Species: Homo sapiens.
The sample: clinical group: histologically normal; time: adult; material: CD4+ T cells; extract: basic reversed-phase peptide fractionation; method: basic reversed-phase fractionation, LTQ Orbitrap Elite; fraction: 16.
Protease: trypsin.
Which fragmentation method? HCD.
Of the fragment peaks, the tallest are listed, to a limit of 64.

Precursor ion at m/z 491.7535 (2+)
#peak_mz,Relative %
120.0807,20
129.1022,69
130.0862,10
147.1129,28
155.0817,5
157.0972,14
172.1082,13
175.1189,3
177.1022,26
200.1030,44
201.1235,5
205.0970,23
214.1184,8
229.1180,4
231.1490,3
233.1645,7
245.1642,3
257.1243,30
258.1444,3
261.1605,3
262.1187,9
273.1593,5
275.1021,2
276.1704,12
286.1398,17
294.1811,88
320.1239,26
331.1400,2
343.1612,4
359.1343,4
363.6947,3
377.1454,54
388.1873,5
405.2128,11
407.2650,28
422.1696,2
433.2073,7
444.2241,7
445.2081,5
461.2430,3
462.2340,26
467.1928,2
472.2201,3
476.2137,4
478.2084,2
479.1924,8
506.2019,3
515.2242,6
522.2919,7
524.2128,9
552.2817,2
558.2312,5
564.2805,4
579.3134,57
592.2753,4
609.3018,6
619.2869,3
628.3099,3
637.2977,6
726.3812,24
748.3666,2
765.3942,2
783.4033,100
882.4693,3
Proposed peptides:
  [Carbamyl]-GVGFGDIFK	high, 99%
Share of listed intensity explained: 81% | Bonds covered: 8 of 8 | Species: Homo sapiens | Neutral mass: 981.492 Da | Order not fixed by the main ion series: none
Fragment annotation: 120.0807 = immonium F, 129.1022 = y1-H2O, 130.0862 = y1-NH3, 147.1129 = y1, 157.0972 = VG internal, 172.1082 = a2, 177.1022 = GF-CO internal, 200.1030 = b2, 201.1235 = DI-CO internal, 205.0970 = GF internal, 229.1180 = DI internal, 233.1645 = IF-CO internal, 257.1243 = b3, 261.1605 = IF internal, 262.1187 = GFG internal, 276.1704 = y2-H2O, 286.1398 = GDI internal, 294.1811 = y2, 320.1239 = FGD internal, 363.6947 = y6++, 377.1454 = GFGD internal, 407.2650 = y3, 433.2073 = FGDI internal, 522.2919 = y4, 558.2312 = b6-H2O, 579.3134 = y5, 726.3812 = y6, 765.3942 = y7-H2O, 783.4033 = y7, 882.4693 = y8